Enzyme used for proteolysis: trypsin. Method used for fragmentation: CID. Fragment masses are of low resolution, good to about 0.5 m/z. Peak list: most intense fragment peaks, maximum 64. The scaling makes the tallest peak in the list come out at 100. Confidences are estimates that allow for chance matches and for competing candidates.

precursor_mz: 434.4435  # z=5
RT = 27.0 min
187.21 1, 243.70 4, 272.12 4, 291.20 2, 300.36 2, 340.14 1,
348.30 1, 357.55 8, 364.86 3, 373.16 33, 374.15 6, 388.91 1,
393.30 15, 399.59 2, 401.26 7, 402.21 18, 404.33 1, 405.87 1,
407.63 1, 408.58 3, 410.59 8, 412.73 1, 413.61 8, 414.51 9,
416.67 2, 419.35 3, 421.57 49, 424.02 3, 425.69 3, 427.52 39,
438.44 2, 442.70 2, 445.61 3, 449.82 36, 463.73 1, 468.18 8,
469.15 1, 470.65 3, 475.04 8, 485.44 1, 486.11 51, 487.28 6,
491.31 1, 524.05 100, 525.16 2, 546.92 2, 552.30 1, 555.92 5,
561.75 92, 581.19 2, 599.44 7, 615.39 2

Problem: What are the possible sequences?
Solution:
#1 [+229.1629]-RRPGPHSPDPENLLTPR [98%]

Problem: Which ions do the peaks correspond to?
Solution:
243.70 y4++
272.12 y2+
357.55 y6++
373.16 y3+
374.15 y3+ iso1
468.18 y4-H2O+
469.15 y4-H2O+ iso1
486.11 y4+
487.28 y4+ iso1
524.05 b12+++
561.75 b13+++
599.44 y5+
615.39 b9++